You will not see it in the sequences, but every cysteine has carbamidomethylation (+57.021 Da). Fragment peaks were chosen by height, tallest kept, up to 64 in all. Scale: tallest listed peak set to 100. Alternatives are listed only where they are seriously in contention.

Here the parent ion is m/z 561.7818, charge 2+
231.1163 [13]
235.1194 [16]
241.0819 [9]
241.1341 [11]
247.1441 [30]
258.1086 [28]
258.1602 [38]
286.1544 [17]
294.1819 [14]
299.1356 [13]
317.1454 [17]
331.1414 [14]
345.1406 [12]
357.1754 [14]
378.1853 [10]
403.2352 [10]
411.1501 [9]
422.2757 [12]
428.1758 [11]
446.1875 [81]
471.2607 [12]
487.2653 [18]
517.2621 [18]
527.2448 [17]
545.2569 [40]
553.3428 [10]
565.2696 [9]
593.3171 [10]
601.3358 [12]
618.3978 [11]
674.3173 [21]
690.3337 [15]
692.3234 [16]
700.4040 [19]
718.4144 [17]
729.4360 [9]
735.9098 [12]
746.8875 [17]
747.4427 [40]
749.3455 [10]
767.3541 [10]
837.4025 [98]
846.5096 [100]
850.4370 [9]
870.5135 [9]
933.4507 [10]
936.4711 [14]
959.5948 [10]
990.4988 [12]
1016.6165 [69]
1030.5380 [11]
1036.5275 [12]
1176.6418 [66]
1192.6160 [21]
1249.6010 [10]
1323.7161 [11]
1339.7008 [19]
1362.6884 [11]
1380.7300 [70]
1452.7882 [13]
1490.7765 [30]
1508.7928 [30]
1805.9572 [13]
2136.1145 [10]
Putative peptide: WVFANCLGR 90%
Molecular formula: C51H75N15O12S
Calculated mass: 1121.5440 Da
Matched intensity: 13%
Cleavages seen: 3 of 8
Species: Nematostella vectensis
Neutral mass: 1121.549 Da
Order not fixed by the main ion series: A4-R9
Peak assignments: y6 690.3337; y7 837.4025; y8 936.4711; b2 286.1544; a2 258.1602

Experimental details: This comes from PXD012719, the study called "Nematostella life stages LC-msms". The biological source of the sample is Nematostella vectensis. Digestion protease: trypsin. Data were collected on Q Exactive. Charge deconvolution was applied to those fragments whose charge was readable.